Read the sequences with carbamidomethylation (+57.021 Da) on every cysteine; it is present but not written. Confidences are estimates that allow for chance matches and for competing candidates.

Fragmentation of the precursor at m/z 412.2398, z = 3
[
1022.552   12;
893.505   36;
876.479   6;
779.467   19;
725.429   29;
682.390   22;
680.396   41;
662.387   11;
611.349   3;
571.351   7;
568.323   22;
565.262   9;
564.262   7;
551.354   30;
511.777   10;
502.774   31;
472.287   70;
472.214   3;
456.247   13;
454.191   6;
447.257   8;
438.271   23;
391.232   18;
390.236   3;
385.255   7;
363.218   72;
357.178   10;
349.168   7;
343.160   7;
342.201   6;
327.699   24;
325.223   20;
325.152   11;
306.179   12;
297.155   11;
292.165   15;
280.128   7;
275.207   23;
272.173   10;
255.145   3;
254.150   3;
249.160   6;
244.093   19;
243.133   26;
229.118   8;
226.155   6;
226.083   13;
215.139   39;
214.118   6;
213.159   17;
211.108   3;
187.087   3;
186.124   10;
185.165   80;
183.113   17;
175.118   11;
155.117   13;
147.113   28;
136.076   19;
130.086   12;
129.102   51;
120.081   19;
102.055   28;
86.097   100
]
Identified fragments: 86.10 Imm-L/I, 102.06 Imm-E, 129.10 y1-18, 130.09 y1-17, 136.08 Imm-Y, 147.11 y1, 185.17 a2, 186.12 internal NV-28, 211.11 internal VE-18, 213.16 b2, 214.12 internal NV, 215.14 internal LE-28, 226.08 internal EN-18, 229.12 internal VE, 243.13 internal LE, 244.09 internal EN, 275.21 y2, 292.17 internal YK, 325.15 internal ENV-18, 342.20 b3, 343.16 internal ENV, 357.18 internal LEN, 390.24 y6^2+, 438.27 y3, 447.26 y7^2+, 456.25 b4, 502.77 y8-18^2+, 511.78 y8^2+, 551.35 y4, 568.32 y9^2+, 662.39 y5-18, 680.40 y5, 779.47 y6, 876.48 y7-17, 893.51 y7, 1022.55 y8
Likeliest peptide: VLENVELYKK
Confidence: 0.99
Modified residues: none | Calculated monoisotopic mass: 1233.6969 Da | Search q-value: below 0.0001 | Source protein: Eukaryotic translation initiation factor 3 subunit L (100114220, A0A7M7G384) | Position in protein: 257-266 | Organism: Nasonia vitripennis | Precursor neutral mass: 1233.698 Da

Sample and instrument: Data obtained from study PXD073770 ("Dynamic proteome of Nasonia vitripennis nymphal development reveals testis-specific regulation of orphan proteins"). Sampled organism(s): Nasonia vitripennis. The digest was prepared with trypsin. Spectrometer: Q Exactive HF.